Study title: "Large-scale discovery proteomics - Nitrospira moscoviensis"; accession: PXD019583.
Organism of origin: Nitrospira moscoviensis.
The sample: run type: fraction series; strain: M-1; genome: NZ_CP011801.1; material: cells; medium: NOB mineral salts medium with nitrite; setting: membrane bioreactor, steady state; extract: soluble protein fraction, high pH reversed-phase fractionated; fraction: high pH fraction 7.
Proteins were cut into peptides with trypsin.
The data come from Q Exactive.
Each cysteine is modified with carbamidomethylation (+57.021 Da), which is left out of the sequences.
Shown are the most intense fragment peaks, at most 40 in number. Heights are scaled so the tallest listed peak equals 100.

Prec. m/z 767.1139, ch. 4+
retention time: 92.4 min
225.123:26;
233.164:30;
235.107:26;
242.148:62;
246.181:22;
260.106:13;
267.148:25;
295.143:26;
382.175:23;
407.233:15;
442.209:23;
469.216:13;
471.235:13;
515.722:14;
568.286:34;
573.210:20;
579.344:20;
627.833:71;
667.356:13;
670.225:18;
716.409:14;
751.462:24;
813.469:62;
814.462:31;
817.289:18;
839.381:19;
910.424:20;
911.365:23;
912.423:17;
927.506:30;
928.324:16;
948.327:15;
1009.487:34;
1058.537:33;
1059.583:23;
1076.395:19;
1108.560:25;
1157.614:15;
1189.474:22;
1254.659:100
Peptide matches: {"LQCDQHEFMQSFFLPVMNPHYAVVK": "fairly confident"}
Mods: only the fixed ones
Chemical formula: C140H205N35O37S3
Calculated mass: 3064.4398 Da
Backbone bonds with an ion: 11 of 24
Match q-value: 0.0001
Species: Nitrospira moscoviensis
Precursor neutral mass: 3064.426 Da
Residues whose order the peaks leave open: L1-Q2, C3-E7, F8-M9, Q10-L14, Y21-V23, V24-K25
Marked peaks: 246.181 = y2, 579.344 = y5, 716.409 = y6, 813.469 = y7, 407.233 = y7(2+), 927.506 = y8, 1058.537 = y9, 1157.614 = y10, 1254.659 = y11, 627.833 = y11(2+), 242.148 = b2, 911.365 = b7, 1189.474 = b9, 225.123 = b2-NH3, 235.107 = SF internal, 260.106 = MQ internal, 267.148 = FF-CO internal, 295.143 = FF internal, 382.175 = SFF internal, 442.209 = PVMN internal, 469.216 = PHYA internal, 471.235 = HYAV internal, 568.286 = PHYAV internal, 667.356 = PHYAVV internal